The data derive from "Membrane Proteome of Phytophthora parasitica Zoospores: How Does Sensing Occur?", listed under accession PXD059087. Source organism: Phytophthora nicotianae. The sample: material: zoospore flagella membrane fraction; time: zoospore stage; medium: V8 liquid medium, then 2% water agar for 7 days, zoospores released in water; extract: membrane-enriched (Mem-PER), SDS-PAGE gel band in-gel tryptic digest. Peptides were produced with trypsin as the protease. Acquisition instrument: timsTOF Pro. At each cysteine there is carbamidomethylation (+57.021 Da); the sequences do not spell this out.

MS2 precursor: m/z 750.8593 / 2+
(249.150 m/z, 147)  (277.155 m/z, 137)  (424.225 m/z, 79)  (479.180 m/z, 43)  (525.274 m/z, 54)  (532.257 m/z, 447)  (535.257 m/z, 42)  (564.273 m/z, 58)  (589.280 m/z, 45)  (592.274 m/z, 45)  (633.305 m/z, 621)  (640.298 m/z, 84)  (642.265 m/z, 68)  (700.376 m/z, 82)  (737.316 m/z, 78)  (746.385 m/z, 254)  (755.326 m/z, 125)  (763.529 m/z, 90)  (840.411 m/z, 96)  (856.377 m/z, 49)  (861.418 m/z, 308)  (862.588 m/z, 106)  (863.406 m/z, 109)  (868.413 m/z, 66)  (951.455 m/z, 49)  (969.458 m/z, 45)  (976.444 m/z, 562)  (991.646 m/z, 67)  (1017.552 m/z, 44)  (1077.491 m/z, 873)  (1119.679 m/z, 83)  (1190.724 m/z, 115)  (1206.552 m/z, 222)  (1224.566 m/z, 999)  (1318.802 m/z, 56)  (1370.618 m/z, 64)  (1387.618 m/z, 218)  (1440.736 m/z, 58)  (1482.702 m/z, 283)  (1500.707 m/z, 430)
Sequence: IYFTDDITPEMR
Chance of being right: 99%
Calculated mass: 1499.6966 Da; Share of listed intensity explained: 78%; Bonds covered: 8 of 11; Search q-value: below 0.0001; Source protein: Crt 1 (AM587_10017487, W2JHA0); Residues: 65-76; Organism: Phytophthora nicotianae; Observed mass: 1499.704 Da
Interpreted peaks:
m/z 532.257: y4
m/z 633.305: y5
m/z 746.385: y6
m/z 861.418: y7
m/z 976.444: y8
m/z 1077.491: y9
m/z 1224.566: y10
m/z 1387.618: y11
m/z 277.155: b2
m/z 424.225: b3
m/z 525.274: b4
m/z 640.298: b5
m/z 755.326: b6
m/z 868.413: b7
m/z 969.458: b8
m/z 1206.552: y10-18
m/z 737.316: b6-18
m/z 951.455: b8-18
m/z 840.411: a7
m/z 1500.707: parent
m/z 479.180: int FTDD